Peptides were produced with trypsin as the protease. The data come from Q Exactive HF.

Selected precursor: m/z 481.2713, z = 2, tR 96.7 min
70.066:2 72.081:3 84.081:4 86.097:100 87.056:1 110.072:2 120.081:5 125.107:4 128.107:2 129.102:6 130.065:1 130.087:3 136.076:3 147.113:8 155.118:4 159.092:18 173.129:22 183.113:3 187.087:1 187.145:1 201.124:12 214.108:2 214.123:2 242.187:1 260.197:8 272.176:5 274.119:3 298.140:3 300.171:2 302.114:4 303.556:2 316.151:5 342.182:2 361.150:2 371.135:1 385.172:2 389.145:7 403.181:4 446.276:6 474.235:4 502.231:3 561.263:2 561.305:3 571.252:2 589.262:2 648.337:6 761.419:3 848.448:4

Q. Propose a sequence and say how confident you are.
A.
1. LSLSDWLK, very strong, 99%

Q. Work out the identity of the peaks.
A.
y1 147.113
y2 260.197
y3 446.276
y4 561.305
y5 648.337
y6 761.419
y7 848.448
b2 201.124
y1-18 129.102
y1-17 130.087
y2-18 242.187
b2-18 183.113
a2 173.129
int WL-28 272.176
int DW-28 274.119
int LSD-18 298.140
int WL 300.171
int DW 302.114
int LSD 316.151
int SDW-18 371.135
int SDW 389.145
int SLSD 403.181
int LSDW 502.231
K-17 immonium 84.081
L/I immonium 86.097
W immonium 159.092

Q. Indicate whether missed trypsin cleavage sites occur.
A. No site was missed.

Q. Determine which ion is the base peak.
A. Assignment for m/z 86.097: L/I immonium, i.e. the immonium ion of leucine or isoleucine.

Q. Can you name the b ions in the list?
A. b2.